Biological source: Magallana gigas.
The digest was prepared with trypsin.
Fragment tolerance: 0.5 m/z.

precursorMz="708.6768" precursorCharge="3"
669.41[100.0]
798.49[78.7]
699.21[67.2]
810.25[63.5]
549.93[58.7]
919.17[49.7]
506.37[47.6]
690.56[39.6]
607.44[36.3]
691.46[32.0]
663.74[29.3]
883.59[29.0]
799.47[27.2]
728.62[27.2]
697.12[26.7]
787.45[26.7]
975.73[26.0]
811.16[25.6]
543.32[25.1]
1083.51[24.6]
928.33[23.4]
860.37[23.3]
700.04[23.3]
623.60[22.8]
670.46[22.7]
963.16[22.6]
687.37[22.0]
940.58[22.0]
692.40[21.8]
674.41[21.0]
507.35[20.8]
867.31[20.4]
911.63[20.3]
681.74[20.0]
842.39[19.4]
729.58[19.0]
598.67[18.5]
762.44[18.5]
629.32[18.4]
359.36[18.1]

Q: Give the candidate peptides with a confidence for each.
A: AKPEDEEEIGDLEYFALR [99%]

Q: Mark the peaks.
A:
359.36	y3
506.37	y4
507.35	y4 isotope
549.93	b10++
607.44	b11++
663.74	y11++ or b12++
669.41	y5
728.62	b13++
798.49	y6
810.25	b14++
883.59	b15++
911.63	y7
919.17	b16++
928.33	b8
963.16	y16++
975.73	b17++
1083.51	y9

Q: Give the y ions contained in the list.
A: y3, y4, y5, y6, y7, y9 and y16.

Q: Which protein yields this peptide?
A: Lysine--tRNA ligase (A0A8W8KEZ2), residues 87 to 104; it is shared, with other genes numbering 5.

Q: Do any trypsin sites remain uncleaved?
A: No missed cleavages.

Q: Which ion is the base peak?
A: The peak at m/z 669.41 is assigned to y5, which represents the last 5 residues (YFALR), charge 1+.